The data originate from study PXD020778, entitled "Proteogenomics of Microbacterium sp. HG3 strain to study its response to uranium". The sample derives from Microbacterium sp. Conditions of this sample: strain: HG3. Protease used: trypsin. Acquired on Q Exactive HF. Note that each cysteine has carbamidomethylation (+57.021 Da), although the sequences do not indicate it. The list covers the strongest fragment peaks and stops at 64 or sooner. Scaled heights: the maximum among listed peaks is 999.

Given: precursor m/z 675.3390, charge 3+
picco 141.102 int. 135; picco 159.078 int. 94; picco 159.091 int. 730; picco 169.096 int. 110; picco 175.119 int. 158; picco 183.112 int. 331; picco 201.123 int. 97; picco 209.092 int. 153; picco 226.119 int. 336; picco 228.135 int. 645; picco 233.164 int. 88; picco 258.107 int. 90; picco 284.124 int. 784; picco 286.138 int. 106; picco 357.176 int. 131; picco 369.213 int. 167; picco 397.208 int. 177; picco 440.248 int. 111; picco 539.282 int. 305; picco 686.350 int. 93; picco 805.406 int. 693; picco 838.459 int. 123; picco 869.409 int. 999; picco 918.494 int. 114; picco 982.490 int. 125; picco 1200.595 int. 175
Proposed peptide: AGVEPADIAAFIPHQANM[Oxidation]R - 90%
Modified residues: oxidation on M18
Elemental formula: C88H138N26O27S
Precursor mass error: +0.3 ppm
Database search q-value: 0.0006
Residues the ladder does not order: A1-V3, P5-A9, A10-F11, P13-M18
Fragment annotation:
175.119 y1
228.135 b3
284.124 int(PAD)
286.138 int(GVE)
357.176 b4
397.208 int(VEPA)
539.282 int(PADIAA)
686.350 b14-H2O^2+
805.406 y7-CH4SO
869.409 y7
918.494 y8-CH4SO
982.490 y8
1200.595 y10